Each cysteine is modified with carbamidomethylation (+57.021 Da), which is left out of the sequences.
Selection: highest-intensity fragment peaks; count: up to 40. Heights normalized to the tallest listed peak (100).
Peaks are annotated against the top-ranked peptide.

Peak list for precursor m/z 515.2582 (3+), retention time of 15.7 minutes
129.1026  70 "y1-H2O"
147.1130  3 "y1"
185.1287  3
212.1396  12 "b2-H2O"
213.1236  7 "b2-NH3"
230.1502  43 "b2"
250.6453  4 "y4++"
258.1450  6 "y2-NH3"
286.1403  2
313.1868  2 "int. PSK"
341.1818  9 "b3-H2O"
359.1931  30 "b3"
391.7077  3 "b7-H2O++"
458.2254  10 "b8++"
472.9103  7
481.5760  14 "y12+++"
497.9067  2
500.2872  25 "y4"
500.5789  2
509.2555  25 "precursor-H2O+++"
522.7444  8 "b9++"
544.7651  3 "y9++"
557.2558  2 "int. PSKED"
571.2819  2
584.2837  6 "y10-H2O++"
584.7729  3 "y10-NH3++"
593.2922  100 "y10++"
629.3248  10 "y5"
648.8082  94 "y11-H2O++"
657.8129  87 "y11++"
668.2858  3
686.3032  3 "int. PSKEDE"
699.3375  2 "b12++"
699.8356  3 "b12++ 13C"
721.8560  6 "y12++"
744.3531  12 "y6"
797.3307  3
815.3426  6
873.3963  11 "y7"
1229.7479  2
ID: TKEPSKEDEPQQK
P(correct): 0.99
Mods: none; Explained intensity: 95%; Protein's organism: Homo sapiens; Stretches of unproven order: S5-K6, P10-Q12

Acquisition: The material is from Homo sapiens. Digestion: trypsin. The peptide ions were fragmented by HCD.